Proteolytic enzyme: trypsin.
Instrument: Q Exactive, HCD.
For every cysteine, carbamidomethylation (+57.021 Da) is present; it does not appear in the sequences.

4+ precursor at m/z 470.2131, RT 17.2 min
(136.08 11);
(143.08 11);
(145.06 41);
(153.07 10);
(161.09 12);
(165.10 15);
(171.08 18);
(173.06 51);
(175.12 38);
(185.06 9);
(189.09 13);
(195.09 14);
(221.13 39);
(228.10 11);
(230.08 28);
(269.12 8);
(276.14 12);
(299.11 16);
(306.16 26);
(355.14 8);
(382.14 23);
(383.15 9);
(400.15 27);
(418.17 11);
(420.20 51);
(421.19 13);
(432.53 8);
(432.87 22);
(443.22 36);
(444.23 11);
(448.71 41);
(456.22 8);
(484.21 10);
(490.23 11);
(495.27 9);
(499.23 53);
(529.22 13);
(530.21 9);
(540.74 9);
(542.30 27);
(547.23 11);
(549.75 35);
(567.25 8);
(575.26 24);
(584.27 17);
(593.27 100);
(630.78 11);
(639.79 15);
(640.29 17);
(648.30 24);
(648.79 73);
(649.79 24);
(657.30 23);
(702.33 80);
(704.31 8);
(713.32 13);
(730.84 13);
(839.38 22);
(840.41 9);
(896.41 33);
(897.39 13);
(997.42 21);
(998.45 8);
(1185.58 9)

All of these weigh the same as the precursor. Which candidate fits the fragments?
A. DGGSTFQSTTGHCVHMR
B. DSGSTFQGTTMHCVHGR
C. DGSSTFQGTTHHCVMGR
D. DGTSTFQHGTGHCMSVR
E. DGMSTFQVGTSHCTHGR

A, namely DGGSTFQSTTGHCVHMR. The number of matched b and y ions is 15 for A, 5 for B, 6 for C, 2 for D and 2 for E.

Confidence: 99%
Ion assignments: [(175.12, "y1 +R"), (306.16, "y2 +M"), (443.22, "y3 +H"), (542.30, "y4 +V"), (702.33, "y5 +C"), (839.38, "y6 +H"), (420.20, "y6 2+"), (896.41, "y7 +G"), (448.71, "y7 2+"), (499.23, "y8 2+ +T"), (549.75, "y9 2+ +T"), (593.27, "y10 2+ +S"), (657.30, "y11 2+ +Q"), (730.84, "y12 2+ +F"), (173.06, "b2 +DG"), (230.08, "b3 +G"), (418.17, "b5 +ST"), (490.23, "y8-H2O 2+"), (540.74, "y9-H2O 2+"), (584.27, "y10-H2O 2+"), (648.30, "y11-H2O 2+"), (648.79, "y11-NH3 2+"), (299.11, "b4-H2O"), (400.15, "b5-H2O"), (547.23, "b6-H2O"), (145.06, "a2"), (161.09, "int(ST-CO)"), (171.08, "int(ST-H2O)"), (189.09, "int(ST)"), (195.09, "int(GH)"), (276.14, "int(FQ)")]